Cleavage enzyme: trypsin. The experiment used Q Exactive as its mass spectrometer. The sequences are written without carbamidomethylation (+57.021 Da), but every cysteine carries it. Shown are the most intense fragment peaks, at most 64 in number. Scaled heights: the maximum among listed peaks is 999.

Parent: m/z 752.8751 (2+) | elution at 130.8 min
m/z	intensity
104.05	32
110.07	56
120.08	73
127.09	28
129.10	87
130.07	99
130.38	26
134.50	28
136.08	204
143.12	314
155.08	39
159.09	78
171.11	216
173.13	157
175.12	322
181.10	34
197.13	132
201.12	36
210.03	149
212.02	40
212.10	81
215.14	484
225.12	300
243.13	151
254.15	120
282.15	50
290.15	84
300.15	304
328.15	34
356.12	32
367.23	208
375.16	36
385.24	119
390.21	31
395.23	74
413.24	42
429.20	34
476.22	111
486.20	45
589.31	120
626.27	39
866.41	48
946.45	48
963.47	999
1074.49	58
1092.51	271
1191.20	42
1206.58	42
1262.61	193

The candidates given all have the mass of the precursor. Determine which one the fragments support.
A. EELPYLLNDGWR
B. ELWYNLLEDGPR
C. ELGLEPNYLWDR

Best fit: C
Matches among the b and y ions: 1 for A, 3 for B and 11 for C.

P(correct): 0.99
Assignments:
ion	m/z
imm. Y	136.08
internal LG-CO	143.12
imm. W	159.09
internal LG	171.11
y1+	175.12
internal PN	212.10
a2+	215.14
b2-H2O+	225.12
b2+	243.13
b3-H2O+	282.15
y2+	290.15
b3+	300.15
internal PNY	375.16
a4+	385.24
b4-H2O+	395.23
b4+	413.24
y3+	476.22
y4+	589.31
y6+	866.41
y7-NH3+	946.45
y7+	963.47
y8-H2O+	1074.49
y8+	1092.51
y10+	1262.61